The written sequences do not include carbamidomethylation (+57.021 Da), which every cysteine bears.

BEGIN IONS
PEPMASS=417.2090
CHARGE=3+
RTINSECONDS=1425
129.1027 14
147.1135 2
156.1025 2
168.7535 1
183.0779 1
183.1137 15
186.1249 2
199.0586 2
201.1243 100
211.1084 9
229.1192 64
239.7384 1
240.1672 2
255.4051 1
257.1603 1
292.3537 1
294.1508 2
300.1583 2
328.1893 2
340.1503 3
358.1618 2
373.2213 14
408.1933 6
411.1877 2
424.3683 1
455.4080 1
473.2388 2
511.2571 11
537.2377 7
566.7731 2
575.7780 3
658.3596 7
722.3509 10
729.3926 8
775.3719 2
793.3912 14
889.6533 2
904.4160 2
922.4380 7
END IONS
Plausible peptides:
  VEVEAGKENM[Oxidation]K [firm]
PTMs: oxidation on M10 | Calculated mass: 1248.6020 Da | Mass error: +2.5 ppm | Source protein: Metal transporter CNNM4 (CNNM4, Q6P4Q7) | Protein positions: 620-630 | Observed mass: 1248.605 Da | Order not shown by the fragments: G6-K7
Annotation:
mz,ion
129.1027,y1-H2O
147.1135,y1
186.1249,int GK
201.1243,a2
211.1084,b2-H2O
229.1192,b2
257.1603,int AGK
294.1508,y2
300.1583,int VEA
328.1893,b3
340.1503,int EVE-H2O
358.1618,int EVE
408.1933,y3
473.2388,y4-CH4SO
511.2571,y9++
537.2377,y4
566.7731,y10-H2O++
575.7780,y10++
658.3596,y6-CH4SO
722.3509,y6
729.3926,y7-CH4SO
793.3912,y7
904.4160,y8-H2O
922.4380,y8

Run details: The sample comes from Homo sapiens. The protein sample was treated with trypsin for digestion. The peptide ions were fragmented by HCD.